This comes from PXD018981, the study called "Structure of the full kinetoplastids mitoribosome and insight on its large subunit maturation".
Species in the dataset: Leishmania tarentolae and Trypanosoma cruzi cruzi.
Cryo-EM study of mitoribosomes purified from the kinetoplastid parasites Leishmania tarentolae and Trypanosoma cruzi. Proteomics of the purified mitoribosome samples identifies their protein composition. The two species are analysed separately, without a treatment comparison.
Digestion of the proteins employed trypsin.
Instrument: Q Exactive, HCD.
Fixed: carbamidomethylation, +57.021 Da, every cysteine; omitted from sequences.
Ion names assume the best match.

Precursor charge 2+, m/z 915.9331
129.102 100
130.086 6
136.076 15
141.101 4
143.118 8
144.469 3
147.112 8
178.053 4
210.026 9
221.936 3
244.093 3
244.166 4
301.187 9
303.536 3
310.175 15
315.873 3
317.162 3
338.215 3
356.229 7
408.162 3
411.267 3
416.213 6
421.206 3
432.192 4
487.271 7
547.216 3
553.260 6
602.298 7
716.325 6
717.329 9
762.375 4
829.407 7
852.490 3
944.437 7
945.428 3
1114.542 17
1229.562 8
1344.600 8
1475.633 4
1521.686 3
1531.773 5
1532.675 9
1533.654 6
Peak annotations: 129.102 -> y1-H2O, 130.086 -> y1-NH3, 136.076 -> imm(Y), 143.118 -> a2, 147.112 -> y1, 244.093 -> internal-NE, 310.175 -> y2, 317.162 -> internal-KGM, 338.215 -> b4-H2O, 356.229 -> b4, 421.206 -> y3-H2O, 432.192 -> internal-KGMD, 487.271 -> b5, 553.260 -> y4, 602.298 -> b6, 716.325 -> y5, 717.329 -> b7, 829.407 -> y6, 944.437 -> y7, 1114.542 -> y9, 1229.562 -> y10, 1344.600 -> y11, 1475.633 -> y12, 1521.686 -> b14, 1532.675 -> y13
Proposed peptide: GLKGMDN(deam)GIDLYNEYK
Confidence: 99%
Other possibilities: none found
Modified residues: deamidation on N7
Bond coverage: 11 of 15
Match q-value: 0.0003
From protein: Uncharacterized protein (LtaPh_3618400, A0A640KW77)
Protein's organism: Leishmania tarentolae
Order not fixed by the main ion series: G1-K3, G8-I9, N13-E14